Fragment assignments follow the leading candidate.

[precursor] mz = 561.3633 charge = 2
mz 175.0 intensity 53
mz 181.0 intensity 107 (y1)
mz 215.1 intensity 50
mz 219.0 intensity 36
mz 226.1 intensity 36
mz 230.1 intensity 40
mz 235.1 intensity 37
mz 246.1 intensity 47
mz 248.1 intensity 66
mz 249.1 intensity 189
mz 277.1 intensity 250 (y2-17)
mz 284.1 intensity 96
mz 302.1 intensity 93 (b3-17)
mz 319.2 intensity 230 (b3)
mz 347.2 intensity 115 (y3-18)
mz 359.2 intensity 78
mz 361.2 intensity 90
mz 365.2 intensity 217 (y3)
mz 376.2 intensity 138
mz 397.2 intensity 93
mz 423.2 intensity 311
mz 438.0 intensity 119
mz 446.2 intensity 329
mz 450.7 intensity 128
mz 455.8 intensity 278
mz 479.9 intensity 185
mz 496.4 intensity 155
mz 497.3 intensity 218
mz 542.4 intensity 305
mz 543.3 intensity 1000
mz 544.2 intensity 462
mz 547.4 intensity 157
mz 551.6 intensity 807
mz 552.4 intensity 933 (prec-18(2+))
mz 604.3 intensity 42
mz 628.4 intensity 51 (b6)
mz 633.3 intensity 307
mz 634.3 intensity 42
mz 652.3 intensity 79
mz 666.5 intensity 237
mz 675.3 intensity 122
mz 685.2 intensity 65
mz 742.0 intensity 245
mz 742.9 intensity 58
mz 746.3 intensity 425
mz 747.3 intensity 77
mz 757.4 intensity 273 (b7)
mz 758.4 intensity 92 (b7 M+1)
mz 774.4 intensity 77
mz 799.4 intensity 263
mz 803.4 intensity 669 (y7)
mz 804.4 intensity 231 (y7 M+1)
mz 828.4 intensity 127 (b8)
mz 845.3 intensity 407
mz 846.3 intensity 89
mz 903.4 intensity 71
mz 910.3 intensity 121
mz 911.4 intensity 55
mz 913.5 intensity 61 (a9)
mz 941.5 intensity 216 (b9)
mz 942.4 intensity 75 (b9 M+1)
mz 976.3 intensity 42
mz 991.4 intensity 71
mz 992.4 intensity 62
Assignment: VGR[Label:13C(6)]PIVEALR[Label:13C(6)]
Assignment confidence: 0.99
Also possible: none found
PTMs: a heavy SILAC label on R3 and a heavy SILAC label on R10
Formula: C37[13C]12H88N16O13
Error: +0.1 ppm
Intensity explained: 31%
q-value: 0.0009
Protein: Gem-associated protein 4 (GEMIN4, P57678)
Precursor neutral mass: 1120.712 Da

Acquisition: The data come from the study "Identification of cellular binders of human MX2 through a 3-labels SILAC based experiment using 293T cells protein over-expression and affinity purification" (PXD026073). The sample is from Homo sapiens. Conditions of this sample: strain: 293T; material: cell lysate; extract: streptavidin affinity purification. Digestion was done with trypsin. What were the spectra measured on? LTQ Orbitrap Velos. Low-resolution MS/MS; allow 0.5 m/z on fragment masses.